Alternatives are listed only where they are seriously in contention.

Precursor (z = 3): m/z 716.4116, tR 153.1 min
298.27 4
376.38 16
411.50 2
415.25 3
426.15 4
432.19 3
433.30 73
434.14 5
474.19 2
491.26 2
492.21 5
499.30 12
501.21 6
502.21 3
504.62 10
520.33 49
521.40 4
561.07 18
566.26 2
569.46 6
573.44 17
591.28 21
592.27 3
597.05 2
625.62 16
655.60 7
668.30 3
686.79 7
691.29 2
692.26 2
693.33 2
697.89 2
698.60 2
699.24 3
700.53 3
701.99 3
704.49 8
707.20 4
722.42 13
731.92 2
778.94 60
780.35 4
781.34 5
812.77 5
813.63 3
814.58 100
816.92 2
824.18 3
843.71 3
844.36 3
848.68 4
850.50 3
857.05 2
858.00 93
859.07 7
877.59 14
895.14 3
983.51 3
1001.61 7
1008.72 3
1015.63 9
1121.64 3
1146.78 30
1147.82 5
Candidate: [+229.1629]-PIVELSFMPEALASGK[+229.1629]
Assignment confidence: firm
Monoisotopic mass: 2146.2114 Da; Precursor error: +0.8 ppm; Cleavages seen: 7 of 15; Residues the ladder does not order: P1-F7, P9-A11
Assignments: 376.38: y1, 433.30: y2, 434.14: y2 13C, 520.33: y3, 573.44: y4-H2O, 591.28: y4, 592.27: y4 13C, 704.49: y5, 722.42: b11 2+, 778.94: b12 2+, 814.58: b13 2+, 858.00: b14 2+, 877.59: b15-H2O 2+, 1001.61: y8, 1015.63: b7, 1146.78: b8, 1147.82: b8 13C

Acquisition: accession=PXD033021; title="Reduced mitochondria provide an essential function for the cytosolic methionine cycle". Derived from Paratrimastix pyriformis. Experimental condition: material: cells; tmt channels: differential centrifugation subcellular fractions (LOPIT). Digestion: trypsin. How were the spectra acquired? On Orbitrap Fusion, using CID. Expect fragment mass errors of up to 0.5 m/z.